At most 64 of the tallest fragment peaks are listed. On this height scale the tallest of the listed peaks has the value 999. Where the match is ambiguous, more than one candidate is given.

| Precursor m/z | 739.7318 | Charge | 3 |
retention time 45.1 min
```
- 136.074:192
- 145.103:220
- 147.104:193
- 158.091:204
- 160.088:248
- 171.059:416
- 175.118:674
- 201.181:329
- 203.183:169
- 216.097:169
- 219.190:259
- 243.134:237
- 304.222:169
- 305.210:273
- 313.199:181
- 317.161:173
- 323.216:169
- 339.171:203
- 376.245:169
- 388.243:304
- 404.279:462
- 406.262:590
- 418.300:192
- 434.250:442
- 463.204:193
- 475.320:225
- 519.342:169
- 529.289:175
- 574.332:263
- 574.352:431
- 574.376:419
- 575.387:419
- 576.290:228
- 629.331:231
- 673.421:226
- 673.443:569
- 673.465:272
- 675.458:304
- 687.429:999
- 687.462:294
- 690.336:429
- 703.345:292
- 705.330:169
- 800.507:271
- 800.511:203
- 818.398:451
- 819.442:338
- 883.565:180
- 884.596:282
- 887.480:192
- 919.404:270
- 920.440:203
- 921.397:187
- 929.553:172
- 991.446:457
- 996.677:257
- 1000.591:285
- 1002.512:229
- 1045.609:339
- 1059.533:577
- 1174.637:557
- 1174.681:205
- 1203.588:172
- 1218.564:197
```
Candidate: [+304.2054]-TPAILEASAGAIQNLC[+57.0215]AGR, probability 99%
Elemental formula: C87[13C]7H161N28[15N]O30S | Theoretical neutral mass: 2216.1890 Da | Mass error: -7.0 ppm | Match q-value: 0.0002 | Order taken from the database: P2-A3, S8-A9, A11-I12, C16-G18
Fragment ions: {"158.091": "y1-NH3", "175.118": "y1", "216.097": "internal SAG", "305.210": "whole tag", "406.262": "b1", "463.204": "y4", "475.320": "a2", "574.352": "b3", "576.290": "y5", "687.429": "b4", "690.336": "y6", "800.511": "b5", "818.398": "y7", "929.553": "b6", "1000.591": "b7", "1002.512": "y9", "1059.533": "y10"}

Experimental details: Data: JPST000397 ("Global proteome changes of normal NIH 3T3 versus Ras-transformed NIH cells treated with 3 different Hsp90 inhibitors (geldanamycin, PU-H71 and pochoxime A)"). The sample material stems from Mus musculus. Recorded for this sample: material: cultured fibroblast cells; time: 24 h treatment; medium: DMEM with 10% fetal bovine serum; mixed in run: normal NIH-3T3 and Ras-transformed NIH-3T3 cells treated with vehicle (DMSO), geldanamycin, PU-H71 or pochoxime A. Peptides were produced with trypsin as the protease. Tandem mass spectra were obtained on TripleTOF 5600.